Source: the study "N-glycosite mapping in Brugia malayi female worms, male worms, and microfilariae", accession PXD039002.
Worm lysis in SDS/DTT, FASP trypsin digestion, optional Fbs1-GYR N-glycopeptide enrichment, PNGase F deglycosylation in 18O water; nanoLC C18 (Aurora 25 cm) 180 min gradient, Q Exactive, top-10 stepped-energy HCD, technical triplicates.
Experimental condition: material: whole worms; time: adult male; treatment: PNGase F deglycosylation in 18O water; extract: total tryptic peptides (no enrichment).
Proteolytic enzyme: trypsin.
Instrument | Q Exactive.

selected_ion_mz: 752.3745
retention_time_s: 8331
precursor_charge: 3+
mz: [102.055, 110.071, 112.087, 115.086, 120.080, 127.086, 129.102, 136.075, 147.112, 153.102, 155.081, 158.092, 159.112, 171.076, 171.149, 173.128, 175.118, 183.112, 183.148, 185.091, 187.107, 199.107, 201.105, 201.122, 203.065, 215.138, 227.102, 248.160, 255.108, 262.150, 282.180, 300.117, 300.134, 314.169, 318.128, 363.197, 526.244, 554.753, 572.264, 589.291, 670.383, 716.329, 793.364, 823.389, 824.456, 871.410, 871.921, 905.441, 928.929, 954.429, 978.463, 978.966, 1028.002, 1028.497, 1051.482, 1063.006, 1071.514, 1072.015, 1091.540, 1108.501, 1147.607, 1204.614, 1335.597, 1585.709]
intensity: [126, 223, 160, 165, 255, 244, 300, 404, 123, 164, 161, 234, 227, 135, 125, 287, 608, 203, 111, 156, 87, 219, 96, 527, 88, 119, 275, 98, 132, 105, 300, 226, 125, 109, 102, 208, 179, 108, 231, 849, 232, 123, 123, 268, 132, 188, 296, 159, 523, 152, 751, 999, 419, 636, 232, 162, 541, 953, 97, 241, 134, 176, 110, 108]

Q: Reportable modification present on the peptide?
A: No.

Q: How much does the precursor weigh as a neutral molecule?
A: 2254.102 Da, found by subtracting 1.00728 from the m/z and multiplying the difference by 3.

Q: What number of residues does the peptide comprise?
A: Length: 21 residues.

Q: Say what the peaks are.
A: y1 +R at 175.118, y2 +S at 262.150, y3 +T at 363.197, y5 +PE at 589.291, y7 +AY at 823.389, y8 +M at 954.429, y9 +P at 1051.482, y9++ at 526.244, y10 +G at 1108.501, y10++ at 554.753, y13++ +PPE at 716.329, y15 +PG at 1585.709, y15++ at 793.364, y16++ +R at 871.410, y17++ +D at 928.929, y18++ +V at 978.463, y19++ +V at 1028.002, y20++ +S at 1071.514, b2 +IS at 201.122, b6 at 670.383, b8 +PG at 824.456, b11 +PPE at 1147.607, b12 +G at 1204.614, y1-NH3 at 158.092, y5-NH3 at 572.264, y20-NH3++ at 1063.006, b2-H2O at 183.112, b3-H2O at 282.180, a2 at 173.128, int PG-CO at 127.086, int PG at 155.081, int SV-CO at 159.112, int SV at 187.107, int PE-CO at 199.107, int PE at 227.102, int ETS-H2O at 300.117, int PMA at 300.134, int VVD at 314.169, int ETS at 318.128, imm E at 102.055, imm R-NH3 at 112.087, imm Y at 136.075, y18++ 13C at 978.966, y19++ 13C at 1028.497, y20++ 13C at 1072.015

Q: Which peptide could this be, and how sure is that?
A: ISVVDRPGPPEGPMAYPETSR - 99%

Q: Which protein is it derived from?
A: non-specific serine/threonine protein kinase (bma-unc-22, A0A0K0JSP5), residues 4135 to 4155.

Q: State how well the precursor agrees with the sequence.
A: Expected m/z 752.3757; deviation -1.6 ppm.

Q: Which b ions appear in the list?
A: b2, b6, b8, b11 and b12.